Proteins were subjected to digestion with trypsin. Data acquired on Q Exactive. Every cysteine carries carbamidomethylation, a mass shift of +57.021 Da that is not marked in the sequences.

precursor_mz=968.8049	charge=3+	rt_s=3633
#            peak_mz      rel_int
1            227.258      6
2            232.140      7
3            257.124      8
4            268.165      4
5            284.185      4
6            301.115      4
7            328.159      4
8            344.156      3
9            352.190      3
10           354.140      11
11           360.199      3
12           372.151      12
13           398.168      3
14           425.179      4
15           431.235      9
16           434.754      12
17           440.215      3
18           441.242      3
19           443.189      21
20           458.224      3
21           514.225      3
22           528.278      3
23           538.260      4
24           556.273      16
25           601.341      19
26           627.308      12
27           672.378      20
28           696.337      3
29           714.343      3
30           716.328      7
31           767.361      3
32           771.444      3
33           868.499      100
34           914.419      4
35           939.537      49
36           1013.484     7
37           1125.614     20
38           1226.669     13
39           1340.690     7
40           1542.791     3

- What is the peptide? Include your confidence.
  DAGGAALASAEVYDATTNTWAPVAGLAQGR
Estimated confidence: confident
Competing matches: none

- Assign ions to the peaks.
  232.14 -> y2; 360.20 -> y3; 431.24 -> y4; 601.34 -> y6; 672.38 -> y7; 771.44 -> y8; 868.50 -> y9; 434.75 -> y9++; 939.54 -> y10; 1125.61 -> y11; 1226.67 -> y12; 1340.69 -> y13; 1542.79 -> y15; 301.12 -> b4; 372.15 -> b5; 443.19 -> b6; 556.27 -> b7; 627.31 -> b8; 714.34 -> b9; 914.42 -> b11; 1013.48 -> b12; 354.14 -> b5-H2O; 425.18 -> b6-H2O; 538.26 -> b7-H2O; 696.34 -> b9-H2O; 767.36 -> b10-H2O; 344.16 -> a5; 528.28 -> a7; 257.12 -> int(AQG); 268.17 -> int(APV)

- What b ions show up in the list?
  b4, b5, b6, b7, b8, b9, b11 and b12.